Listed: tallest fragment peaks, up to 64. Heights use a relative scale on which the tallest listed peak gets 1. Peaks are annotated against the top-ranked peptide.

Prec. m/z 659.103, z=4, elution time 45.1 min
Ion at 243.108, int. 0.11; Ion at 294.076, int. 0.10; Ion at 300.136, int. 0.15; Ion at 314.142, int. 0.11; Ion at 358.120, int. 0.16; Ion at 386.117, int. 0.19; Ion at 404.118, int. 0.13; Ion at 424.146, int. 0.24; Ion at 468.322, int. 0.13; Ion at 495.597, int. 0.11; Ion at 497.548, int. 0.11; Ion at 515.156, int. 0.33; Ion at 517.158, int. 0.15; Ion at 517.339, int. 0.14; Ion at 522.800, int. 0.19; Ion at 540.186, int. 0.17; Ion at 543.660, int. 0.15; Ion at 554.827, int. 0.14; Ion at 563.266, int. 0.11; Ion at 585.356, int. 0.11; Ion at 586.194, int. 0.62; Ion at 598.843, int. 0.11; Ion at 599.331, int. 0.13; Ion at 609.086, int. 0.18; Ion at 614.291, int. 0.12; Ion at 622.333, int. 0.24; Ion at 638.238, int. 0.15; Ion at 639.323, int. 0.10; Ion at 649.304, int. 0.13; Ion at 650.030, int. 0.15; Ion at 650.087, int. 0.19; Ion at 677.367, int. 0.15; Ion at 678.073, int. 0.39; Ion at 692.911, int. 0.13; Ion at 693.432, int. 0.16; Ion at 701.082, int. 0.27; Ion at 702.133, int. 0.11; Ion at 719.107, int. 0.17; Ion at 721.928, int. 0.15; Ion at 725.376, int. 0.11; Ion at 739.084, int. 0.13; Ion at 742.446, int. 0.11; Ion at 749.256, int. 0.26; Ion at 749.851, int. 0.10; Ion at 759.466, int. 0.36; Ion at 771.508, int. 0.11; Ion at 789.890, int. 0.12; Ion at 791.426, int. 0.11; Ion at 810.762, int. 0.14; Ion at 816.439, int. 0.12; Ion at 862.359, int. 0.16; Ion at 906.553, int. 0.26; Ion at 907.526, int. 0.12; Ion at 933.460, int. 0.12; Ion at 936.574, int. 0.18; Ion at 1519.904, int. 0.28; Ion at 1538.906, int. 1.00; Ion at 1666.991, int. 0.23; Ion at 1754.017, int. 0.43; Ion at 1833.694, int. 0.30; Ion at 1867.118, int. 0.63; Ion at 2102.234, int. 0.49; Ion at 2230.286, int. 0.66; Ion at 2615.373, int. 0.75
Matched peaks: 517.34: y_4; 759.47: y_6; 906.55: y_7; 1538.91: y_13; 1666.99: y_14; 1754.02: y_15; 585.36: y_15^3+; 1867.12: y_16; 701.08: y_18^3+; 2230.29: y_19; 816.44: y_21^3+; 404.12: b_4; 742.45: y_6-NH3; 386.12: b_4-H2O; 515.16: b_5-H2O; 586.19: b_6-H2O; 749.26: b_7-H2O
Putative IDs:
1. EGGC(+57.02)EAYISKPISVVHFLETIKR	0.90
PTMs: carbamidomethylation on C4
Elemental formula: C118H189N31O35S
Share of listed intensity explained: 42%
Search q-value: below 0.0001
Protein match: Response regulator receiver protein DivK (divK, A0A0H3C9D0)
Measured neutral mass: 2632.383 Da
Residues whose order the peaks leave open: E1-G2, G3-C4, A6-Y7, P11-H16, L18-E19, T20-R23

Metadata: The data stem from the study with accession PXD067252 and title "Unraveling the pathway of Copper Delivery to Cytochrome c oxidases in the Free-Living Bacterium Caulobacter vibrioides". In terms of species, the sample is from Caulobacter vibrioides NA1000. Recorded for this sample: strain: NA1000; material: whole cells. Proteins were digested with trypsin. The instrument in this experiment was timsTOF Pro.